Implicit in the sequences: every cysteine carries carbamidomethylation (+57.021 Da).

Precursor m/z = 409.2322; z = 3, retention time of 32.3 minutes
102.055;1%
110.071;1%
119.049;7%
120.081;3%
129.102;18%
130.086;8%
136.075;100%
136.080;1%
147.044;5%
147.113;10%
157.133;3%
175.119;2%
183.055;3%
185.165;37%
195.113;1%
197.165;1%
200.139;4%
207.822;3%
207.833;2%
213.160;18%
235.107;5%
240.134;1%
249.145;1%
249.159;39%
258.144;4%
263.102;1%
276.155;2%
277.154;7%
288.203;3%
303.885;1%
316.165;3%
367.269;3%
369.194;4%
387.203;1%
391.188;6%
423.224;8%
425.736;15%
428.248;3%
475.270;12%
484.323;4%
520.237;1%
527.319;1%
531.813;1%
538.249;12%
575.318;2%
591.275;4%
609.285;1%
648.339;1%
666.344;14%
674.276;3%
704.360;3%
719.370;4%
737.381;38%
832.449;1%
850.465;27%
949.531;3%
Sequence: YIVLAKDFEK [near certain, 99%]
Modified residues: none; Formula: C59H92N12O16; Calculated mass: 1224.6754 Da; Explained intensity: 85%; Bond coverage: 9 of 9; Protein match: 26S proteasome regulatory subunit 6B (PSMC4, P43686); Position in protein: 392-401; Order taken from the database: none
Matched peaks: 147.113 -> y1, 276.155 -> y2, 423.224 -> y3, 538.249 -> y4, 666.344 -> y5, 737.381 -> y6, 369.194 -> y6²⁺, 850.465 -> y7, 425.736 -> y7²⁺, 949.531 -> y8, 475.270 -> y8²⁺, 531.813 -> y9²⁺, 277.154 -> b2, 129.102 -> y1-H2O, 130.086 -> y1-NH3, 258.144 -> y2-H2O, 520.237 -> y4-H2O, 648.339 -> y5-H2O, 719.370 -> y6-H2O, 832.449 -> y7-H2O, 249.159 -> a2, 185.165 -> int IV-CO, 200.139 -> int AK, 213.160 -> int IV, 235.107 -> int DF-CO, 263.102 -> int DF, 428.248 -> int LAKD, 102.055 -> immonium E, 120.081 -> immonium F, 136.075 -> immonium Y

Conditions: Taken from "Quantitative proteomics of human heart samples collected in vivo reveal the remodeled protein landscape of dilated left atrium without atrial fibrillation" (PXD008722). The sample comes from Homo sapiens. Sample conditions: material: right atrium biopsy; clinical group: mitral valve regurgitation; fraction: 9. Protein digestion was performed with trypsin. Acquisition: HCD on Q Exactive.